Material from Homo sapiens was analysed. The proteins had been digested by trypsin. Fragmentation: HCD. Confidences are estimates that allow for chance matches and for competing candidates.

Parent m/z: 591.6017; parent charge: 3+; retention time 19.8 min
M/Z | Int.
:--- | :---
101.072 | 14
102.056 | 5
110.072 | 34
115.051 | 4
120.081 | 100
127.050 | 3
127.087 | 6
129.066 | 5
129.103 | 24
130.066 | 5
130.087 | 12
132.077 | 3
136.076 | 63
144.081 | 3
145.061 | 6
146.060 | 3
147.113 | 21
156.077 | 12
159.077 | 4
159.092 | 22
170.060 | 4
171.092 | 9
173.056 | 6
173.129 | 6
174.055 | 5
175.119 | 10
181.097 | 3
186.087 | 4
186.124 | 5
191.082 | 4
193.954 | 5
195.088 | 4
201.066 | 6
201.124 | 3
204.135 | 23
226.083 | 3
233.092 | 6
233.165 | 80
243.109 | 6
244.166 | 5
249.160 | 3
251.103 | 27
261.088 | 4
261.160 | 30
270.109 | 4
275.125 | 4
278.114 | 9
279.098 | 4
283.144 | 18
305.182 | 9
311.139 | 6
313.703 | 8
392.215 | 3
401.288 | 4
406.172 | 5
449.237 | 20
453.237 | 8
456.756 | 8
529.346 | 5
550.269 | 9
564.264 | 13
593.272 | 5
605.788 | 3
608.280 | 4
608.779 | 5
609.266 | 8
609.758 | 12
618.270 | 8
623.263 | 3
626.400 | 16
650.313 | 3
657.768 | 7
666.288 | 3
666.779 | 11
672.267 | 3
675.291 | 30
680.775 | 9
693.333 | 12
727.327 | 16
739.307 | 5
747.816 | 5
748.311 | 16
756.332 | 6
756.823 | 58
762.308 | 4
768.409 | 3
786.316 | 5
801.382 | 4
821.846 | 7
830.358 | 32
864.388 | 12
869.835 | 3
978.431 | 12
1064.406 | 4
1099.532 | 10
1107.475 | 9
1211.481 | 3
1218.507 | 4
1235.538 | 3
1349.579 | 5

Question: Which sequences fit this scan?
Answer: IFYNQQ[Deamidated]NHYDGSTGK [probable, 90%]

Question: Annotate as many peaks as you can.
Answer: 101.072 -> imm. Q | 110.072 -> imm. H | 120.081 -> imm. F | 127.050 -> int(GS-H2O) | 129.103 -> y1-H2O | 130.087 -> y1-NH3 | 136.076 -> imm. Y | 145.061 -> int(GS) | 147.113 -> y1 | 159.077 -> int(TG) | 173.056 -> int(DG) | 186.124 -> y2-H2O | 204.135 -> y2 | 233.165 -> a2 | 243.109 -> int(NQ) | 251.103 -> int(YD-CO) | 261.160 -> b2 | 278.114 -> int(YN) | 279.098 -> int(YD) | 283.144 -> int(FY-CO) | 305.182 -> y3 | 311.139 -> int(FY) | 392.215 -> y4 | 406.172 -> int(YNQ) | 449.237 -> y5 | 564.264 -> y6 | 609.266 -> y11-H2O^2+ | 609.758 -> y11-NH3^2+ | 618.270 -> y11^2+ | 666.288 -> y12-H2O^2+ | 666.779 -> y12-NH3^2+ | 675.291 -> y12^2+ | 727.327 -> y7 | 747.816 -> y13-H2O^2+ | 748.311 -> y13-NH3^2+ | 756.823 -> y13^2+ | 821.846 -> y14-NH3^2+ | 830.358 -> y14^2+ | 864.388 -> y8 | 978.431 -> y9 | 1107.475 -> y10 | 1218.507 -> y11-NH3 | 1235.538 -> y11 | 1349.579 -> y12

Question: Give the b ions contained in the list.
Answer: b2.

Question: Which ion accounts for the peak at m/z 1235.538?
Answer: The peak at m/z 1235.538 belongs to y11, i.e. the last 11 residues (QQNHYDGSTGK), charge 1+.

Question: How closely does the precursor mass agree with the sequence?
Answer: The deviation from the calculated m/z of 591.6007 is +1.7 ppm.